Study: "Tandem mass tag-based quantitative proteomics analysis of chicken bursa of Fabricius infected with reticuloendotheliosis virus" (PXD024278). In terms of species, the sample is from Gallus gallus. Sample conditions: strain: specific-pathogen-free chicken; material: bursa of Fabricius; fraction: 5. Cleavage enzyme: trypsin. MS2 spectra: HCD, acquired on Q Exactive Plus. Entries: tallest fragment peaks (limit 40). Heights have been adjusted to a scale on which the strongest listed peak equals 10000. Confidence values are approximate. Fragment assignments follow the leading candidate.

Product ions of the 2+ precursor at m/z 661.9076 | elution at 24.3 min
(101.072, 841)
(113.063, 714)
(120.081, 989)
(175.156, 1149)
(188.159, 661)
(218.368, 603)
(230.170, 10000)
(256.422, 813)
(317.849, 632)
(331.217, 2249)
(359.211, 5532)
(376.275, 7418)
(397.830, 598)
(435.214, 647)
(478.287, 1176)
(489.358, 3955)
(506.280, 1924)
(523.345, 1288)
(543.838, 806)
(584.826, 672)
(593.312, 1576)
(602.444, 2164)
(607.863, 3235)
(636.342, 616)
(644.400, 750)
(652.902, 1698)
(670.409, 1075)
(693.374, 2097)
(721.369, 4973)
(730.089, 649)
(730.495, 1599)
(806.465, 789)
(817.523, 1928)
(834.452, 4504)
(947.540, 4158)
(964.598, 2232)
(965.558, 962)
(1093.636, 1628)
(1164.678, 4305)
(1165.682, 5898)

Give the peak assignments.
| m/z | ion |
|---|---|
| 101.072 | imm(Q) |
| 120.081 | imm(F) |
| 230.170 | intact tag |
| 331.217 | a1 |
| 359.211 | b1 |
| 376.275 | y1 |
| 478.287 | a2 |
| 489.358 | y2 |
| 506.280 | b2 |
| 593.312 | b3 |
| 602.444 | y3 |
| 652.902 | precursor-H2O(2+) |
| 693.374 | a4 |
| 721.369 | b4 |
| 730.495 | y4 |
| 834.452 | b5 |
| 947.540 | b6 |
| 964.598 | y6 |

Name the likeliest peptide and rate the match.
{"[TMT6plex]-EFSQIIK[TMT6plex]": "secure"}

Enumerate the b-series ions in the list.
b1, b2, b3, b4, b5 and b6.

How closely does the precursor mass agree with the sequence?
Computed m/z 661.9078, giving -0.4 ppm error.

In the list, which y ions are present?
y1, y2, y3, y4 and y6.